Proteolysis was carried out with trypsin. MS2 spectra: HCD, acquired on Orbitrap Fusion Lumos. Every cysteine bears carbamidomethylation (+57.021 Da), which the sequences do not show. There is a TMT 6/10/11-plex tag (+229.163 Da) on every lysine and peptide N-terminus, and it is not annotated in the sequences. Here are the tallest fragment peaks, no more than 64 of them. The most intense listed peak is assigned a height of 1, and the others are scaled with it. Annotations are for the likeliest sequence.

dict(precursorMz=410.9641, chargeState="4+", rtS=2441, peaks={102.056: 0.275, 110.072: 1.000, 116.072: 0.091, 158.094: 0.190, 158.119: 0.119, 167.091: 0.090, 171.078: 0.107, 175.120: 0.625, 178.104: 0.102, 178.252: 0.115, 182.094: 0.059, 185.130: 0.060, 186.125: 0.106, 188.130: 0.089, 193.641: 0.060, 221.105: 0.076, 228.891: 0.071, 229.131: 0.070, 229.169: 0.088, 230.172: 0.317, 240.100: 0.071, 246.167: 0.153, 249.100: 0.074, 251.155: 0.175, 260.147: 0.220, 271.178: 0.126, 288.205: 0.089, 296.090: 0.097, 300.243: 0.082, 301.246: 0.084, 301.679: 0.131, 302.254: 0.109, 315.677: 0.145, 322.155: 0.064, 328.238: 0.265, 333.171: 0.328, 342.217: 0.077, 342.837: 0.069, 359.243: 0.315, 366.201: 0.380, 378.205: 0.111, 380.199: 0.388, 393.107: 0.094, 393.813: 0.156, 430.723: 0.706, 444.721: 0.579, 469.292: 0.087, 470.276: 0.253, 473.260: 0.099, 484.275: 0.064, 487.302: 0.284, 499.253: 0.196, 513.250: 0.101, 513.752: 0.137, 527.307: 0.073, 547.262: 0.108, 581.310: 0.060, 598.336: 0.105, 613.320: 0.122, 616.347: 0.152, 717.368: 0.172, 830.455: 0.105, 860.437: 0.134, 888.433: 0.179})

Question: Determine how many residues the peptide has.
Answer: It has 11 residues.

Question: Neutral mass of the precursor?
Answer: Applying (m/z − 1.00728) × 4 yields 1639.827 Da.

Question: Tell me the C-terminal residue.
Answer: Arginine, R.

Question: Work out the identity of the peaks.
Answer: 175.120 -> y1, 288.205 -> y2, 359.243 -> y3, 487.302 -> y4, 616.347 -> y5, 193.641 -> b1++, 251.155 -> b2++, 315.677 -> b3++, 380.199 -> b4++, 888.433 -> b5, 444.721 -> b5++, 513.250 -> b6++, 158.094 -> y1-NH3, 271.178 -> y2-NH3, 342.217 -> y3-NH3, 469.292 -> y4-H2O, 470.276 -> y4-NH3, 598.336 -> y5-H2O, 484.275 -> b2-NH3, 613.320 -> b3-NH3, 860.437 -> a5, 185.130 -> AL internal, 102.056 -> immonium E, 110.072 -> immonium H, 230.172 -> whole tag

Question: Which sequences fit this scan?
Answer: RDEEEHEQALR (prob. 99%)

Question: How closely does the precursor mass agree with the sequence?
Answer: Against the calculated m/z of 410.9602, the error is +9.5 ppm.

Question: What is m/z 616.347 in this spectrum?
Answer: The peak at m/z 616.347 is the ion y5, which here means the last 5 residues (EQALR), charge 1+.

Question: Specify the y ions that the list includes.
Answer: y1, y2, y3, y4 and y5.

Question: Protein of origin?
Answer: Rubrerythrin diiron-binding domain-containing protein (Dhaf_1750, B8FPY2), residues 43 to 53.